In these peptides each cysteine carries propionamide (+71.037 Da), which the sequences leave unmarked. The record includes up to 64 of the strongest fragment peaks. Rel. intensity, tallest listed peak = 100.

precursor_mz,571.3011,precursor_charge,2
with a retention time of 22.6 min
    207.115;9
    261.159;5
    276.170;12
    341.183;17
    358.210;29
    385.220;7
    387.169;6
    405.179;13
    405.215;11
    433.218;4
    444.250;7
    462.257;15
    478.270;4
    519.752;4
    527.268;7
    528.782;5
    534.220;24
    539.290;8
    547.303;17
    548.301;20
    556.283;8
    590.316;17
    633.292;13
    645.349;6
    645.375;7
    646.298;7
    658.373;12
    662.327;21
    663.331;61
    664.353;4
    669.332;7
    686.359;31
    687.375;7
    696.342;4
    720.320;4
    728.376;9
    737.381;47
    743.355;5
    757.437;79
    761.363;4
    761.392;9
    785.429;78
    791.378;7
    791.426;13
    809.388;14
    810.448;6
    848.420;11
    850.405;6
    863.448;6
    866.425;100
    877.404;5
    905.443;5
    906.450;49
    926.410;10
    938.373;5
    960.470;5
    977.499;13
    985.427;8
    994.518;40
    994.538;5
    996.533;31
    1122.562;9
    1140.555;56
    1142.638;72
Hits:
1) FKEFQEVSK, 99%
PTMs: none
Chemical formula: C53H80N12O16
Calculated monoisotopic mass: 1140.5815 Da
Error: +5.4 ppm
Organism: Homo sapiens
Measured neutral mass: 1140.588 Da
Peak labels: 866.425 [y7]; 737.381 [y6]; 994.518 [y8]; 534.220 [int(EFQE)]; 662.327 [b5-H2O]; 590.316 [y5]; 462.257 [y4]; 809.388 [b6]; 977.499 [y8-NH3]; 405.179 [int(EFQ)]; 276.170 [b2]; 405.215 [b3]; 848.420 [y7-H2O]; 444.250 [y4-H2O]; 791.378 [b6-H2O]; 387.169 [int(EFQ-H2O)]

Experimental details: The material is from Homo sapiens. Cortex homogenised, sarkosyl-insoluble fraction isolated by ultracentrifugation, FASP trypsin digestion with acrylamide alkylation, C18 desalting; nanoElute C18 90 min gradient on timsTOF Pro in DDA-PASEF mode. Experimental condition: material: cerebral cortex; clinical group: chronic traumatic encephalopathy; extract: sarkosyl-insoluble fraction. Enzymatic digestion was performed using trypsin. Data were collected on timsTOF Pro.